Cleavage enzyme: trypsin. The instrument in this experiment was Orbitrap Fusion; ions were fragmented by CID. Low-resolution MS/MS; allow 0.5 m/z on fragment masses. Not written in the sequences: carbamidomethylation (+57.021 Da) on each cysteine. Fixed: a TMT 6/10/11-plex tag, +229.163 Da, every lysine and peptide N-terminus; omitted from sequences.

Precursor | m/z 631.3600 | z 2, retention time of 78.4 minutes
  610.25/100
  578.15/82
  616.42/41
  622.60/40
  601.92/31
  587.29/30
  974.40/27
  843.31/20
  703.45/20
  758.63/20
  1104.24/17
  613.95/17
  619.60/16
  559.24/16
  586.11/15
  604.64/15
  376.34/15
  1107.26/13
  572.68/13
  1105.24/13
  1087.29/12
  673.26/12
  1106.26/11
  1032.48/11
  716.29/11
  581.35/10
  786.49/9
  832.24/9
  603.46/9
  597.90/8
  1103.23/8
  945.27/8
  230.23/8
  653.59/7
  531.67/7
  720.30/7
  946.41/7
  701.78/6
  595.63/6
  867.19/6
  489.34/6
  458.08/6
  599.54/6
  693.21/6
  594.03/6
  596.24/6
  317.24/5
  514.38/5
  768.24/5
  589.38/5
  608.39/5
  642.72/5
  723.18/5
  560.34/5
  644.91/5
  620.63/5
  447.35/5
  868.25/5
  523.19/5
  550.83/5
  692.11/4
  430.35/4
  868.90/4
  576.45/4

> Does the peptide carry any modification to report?
No, nothing to report.

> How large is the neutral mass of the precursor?
A neutral mass of 1260.705 Da follows from (m/z − 1.00728) × 2.

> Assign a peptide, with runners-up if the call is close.
SLENLGMLR (prob. 99%)

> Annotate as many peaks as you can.
317.24 (b1); 559.24 (b3); 560.34 (b3 isotope); 589.38 (y5); 622.60 (parent-H2O 2+); 673.26 (b4); 786.49 (b5); 832.24 (y7); 843.31 (b6); 945.27 (y8); 974.40 (b7)

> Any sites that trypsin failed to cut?
Missed cleavages: none.

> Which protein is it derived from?
Protein O-mannosyl-transferase TMTC4 (TMTC4, Q5T4D3), residues 257 to 265.

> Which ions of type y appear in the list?
y5, y7 and y8.

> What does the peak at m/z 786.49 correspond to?
m/z 786.49, ion b5, the first 5 residues (SLENL), charge 1+.